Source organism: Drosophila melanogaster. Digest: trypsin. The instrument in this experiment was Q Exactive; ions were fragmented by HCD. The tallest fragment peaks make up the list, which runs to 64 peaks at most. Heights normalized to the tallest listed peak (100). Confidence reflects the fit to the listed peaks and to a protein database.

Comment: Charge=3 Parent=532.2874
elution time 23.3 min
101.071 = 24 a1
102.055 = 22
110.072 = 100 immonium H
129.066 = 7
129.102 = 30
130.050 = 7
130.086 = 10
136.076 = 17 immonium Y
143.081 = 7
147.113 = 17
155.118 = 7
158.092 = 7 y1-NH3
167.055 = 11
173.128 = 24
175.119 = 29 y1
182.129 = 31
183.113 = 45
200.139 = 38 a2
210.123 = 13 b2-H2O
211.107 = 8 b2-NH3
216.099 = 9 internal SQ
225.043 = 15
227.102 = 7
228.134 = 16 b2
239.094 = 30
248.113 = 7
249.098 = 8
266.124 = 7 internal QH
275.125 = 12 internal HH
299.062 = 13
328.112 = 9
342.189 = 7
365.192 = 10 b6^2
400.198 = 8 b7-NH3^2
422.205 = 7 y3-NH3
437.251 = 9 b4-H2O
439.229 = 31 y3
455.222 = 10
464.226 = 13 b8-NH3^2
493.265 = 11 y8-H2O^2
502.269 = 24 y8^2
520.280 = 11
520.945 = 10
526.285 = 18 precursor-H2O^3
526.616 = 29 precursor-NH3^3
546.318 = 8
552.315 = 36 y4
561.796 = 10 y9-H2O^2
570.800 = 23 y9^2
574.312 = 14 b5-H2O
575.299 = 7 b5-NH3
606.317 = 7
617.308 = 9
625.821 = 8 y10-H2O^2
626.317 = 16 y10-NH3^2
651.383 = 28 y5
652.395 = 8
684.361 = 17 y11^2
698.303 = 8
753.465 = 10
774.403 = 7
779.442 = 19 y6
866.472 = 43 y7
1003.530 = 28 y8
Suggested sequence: QVVQHHSQVIYTR
Match confidence: confident
Lower-ranked matches: nothing close
Modifications: none | Formula: C70H111N23O20 | Calculated mass: 1593.8376 Da | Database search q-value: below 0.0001 | Neutral mass: 1593.840 Da